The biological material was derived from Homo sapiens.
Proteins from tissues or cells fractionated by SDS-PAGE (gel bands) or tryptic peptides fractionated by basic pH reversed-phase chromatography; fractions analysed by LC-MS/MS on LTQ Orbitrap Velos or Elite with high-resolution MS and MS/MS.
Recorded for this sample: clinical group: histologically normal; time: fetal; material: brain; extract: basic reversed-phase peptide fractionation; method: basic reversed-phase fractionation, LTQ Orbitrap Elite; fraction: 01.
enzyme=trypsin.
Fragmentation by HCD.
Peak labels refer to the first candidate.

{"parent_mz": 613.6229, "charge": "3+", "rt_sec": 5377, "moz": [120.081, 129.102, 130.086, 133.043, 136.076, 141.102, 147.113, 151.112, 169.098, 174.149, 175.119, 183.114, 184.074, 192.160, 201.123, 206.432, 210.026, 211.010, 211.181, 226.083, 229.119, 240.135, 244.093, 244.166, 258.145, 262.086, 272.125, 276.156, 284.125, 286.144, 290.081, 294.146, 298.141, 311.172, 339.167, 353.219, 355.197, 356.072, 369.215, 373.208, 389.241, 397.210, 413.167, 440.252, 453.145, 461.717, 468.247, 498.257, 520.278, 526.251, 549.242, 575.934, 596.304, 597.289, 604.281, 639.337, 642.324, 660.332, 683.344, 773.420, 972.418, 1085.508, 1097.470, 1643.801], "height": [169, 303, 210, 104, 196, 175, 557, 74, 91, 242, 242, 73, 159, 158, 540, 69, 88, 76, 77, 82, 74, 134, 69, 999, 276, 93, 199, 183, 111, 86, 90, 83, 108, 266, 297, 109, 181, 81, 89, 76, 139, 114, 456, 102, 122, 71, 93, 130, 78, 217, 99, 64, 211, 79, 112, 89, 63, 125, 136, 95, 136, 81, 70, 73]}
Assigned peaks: 120.08 [immonium F], 129.10 [y1-H2O], 130.09 [y1-NH3], 133.04 [immonium C(cam)], 136.08 [immonium Y], 147.11 [y1], 201.12 [a2], 229.12 [b2], 244.17 [y2], 298.14 [internal PAE], 355.20 [y3-H2O], 369.22 [a4], 373.21 [y3], 397.21 [b4], 413.17 [internal PAED], 453.15 [internal C[Carbamidomethyl]EY], 498.26 [a5], 520.28 [y4], 526.25 [b5], 639.34 [internal PAEDII], 683.34 [y5], 972.42 [y7], 1085.51 [y8]
Possible sequences:
#1 DIPAEDIIC[Carbamidomethyl]EYFEPK [0.98]
Chemical formula: C83H123N17O28S; Mass error: +1.3 ppm; Cleavages seen: 10 of 14; Protein match: Thrombospondin type-1 domain-containing protein 7A (THSD7A, Q9UPZ6); Taxon: Homo sapiens; Neutral mass: 1837.847 Da; Order not shown by the fragments: D1-I2, P3-A4, D6-I7, C9-E10